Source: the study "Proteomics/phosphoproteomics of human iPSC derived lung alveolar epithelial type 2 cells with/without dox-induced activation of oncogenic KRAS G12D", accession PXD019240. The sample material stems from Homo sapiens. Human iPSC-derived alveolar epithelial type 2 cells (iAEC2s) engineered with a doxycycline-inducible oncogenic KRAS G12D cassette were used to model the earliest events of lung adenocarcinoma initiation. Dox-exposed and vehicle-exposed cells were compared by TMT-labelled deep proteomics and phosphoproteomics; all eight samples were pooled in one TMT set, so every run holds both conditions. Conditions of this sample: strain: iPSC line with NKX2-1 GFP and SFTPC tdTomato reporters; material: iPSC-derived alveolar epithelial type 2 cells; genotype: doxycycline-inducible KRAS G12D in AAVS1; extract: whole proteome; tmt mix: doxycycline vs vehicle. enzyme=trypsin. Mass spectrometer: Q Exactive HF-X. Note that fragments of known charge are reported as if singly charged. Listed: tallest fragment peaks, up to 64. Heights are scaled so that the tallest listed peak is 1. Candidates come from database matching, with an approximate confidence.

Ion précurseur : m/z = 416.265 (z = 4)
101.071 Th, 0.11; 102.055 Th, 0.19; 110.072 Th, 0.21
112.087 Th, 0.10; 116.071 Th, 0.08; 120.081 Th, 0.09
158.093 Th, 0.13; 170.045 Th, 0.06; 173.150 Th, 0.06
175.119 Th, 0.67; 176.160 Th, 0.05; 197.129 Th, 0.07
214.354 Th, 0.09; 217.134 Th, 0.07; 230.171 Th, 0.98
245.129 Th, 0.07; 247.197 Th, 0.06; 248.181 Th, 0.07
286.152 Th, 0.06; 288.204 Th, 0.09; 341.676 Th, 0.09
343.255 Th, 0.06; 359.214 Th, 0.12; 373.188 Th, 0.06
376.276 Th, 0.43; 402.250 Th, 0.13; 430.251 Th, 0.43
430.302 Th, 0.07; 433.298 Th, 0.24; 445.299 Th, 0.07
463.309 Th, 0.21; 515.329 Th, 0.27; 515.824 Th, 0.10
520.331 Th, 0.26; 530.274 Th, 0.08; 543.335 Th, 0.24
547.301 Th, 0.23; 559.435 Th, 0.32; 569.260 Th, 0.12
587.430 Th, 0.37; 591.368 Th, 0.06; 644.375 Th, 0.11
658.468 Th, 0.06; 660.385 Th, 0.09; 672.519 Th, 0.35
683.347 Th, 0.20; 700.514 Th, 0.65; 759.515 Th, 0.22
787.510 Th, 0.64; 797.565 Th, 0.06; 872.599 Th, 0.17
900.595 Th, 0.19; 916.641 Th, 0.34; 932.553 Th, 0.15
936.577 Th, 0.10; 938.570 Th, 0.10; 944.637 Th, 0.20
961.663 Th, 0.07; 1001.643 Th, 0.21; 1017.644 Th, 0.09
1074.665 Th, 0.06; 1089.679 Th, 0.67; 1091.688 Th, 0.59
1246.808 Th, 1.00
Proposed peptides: {"(tmt)-K(tmt)AELEISGK(tmt)": "almost certain"}
Modifications: a TMT 6/10/11-plex tag on the N-terminus, a TMT 6/10/11-plex tag on K1 and a TMT 6/10/11-plex tag on K9 | Theoretical neutral mass: 1661.0332 Da | Intensity explained: 30% | Cleavages seen: 7 of 8 | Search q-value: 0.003 | Species: Homo sapiens | Neutral mass: 1661.031 Da
Peak annotations: y1 376.276; y2 433.298; y3 520.331; b1 587.430; b2 658.468; b3 787.510; b4 900.595; a1 559.435; a3 759.515; a4 872.599; E immonium 102.055; whole tag 230.171